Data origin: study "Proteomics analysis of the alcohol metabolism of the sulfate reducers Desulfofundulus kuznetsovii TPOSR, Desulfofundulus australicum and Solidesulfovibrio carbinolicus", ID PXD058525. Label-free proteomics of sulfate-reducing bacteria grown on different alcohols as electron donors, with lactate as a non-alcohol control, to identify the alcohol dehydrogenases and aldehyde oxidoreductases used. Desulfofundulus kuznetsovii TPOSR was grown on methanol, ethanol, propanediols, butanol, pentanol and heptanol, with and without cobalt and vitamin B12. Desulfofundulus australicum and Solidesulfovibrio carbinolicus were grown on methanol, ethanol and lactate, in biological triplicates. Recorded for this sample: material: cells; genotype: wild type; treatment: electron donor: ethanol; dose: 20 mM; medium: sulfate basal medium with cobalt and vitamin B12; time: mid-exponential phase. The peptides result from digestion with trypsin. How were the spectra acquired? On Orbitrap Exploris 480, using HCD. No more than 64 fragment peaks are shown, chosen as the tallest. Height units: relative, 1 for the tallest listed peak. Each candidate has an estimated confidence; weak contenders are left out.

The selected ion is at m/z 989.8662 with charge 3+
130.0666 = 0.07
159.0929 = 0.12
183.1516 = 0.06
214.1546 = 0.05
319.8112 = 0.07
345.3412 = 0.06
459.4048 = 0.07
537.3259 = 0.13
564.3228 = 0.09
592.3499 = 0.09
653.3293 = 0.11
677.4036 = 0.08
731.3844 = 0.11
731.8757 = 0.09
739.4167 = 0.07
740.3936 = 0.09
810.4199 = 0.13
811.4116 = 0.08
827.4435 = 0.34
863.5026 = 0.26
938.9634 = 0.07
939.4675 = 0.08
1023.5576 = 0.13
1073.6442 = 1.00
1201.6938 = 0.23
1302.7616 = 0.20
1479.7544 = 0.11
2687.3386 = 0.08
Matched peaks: 564.32 [y4], 677.40 [y5], 863.50 [y7], 1073.64 [y9], 537.33 [y9 2+], 1201.69 [y10], 1302.76 [y11], 827.44 [b8], 1023.56 [b10], 1479.75 [b14], 740.39 [b14 2+], 592.35 [y10-H2O 2+], 810.42 [b8-NH3], 731.38 [b14-H2O 2+], 731.88 [b14-NH3 2+], 938.96 [b17-H2O 2+], 939.47 [b17-NH3 2+], 653.33 [PVNNLD internal], 159.09 [W immonium]
Interpretation: QGVADRVTPVNNLDWTQPISVIEFLR
Estimated probability: 90%
Modifications: none; Calculated mass: 2966.5614 Da; Precursor error: +5.2 ppm; Share of listed intensity explained: 85%; Bonds covered: 9 of 25; Protein match: Tyrosine--tRNA ligase (tyrS, A0A4P6HU74); Position in protein: 112-137; Measured neutral mass: 2966.577 Da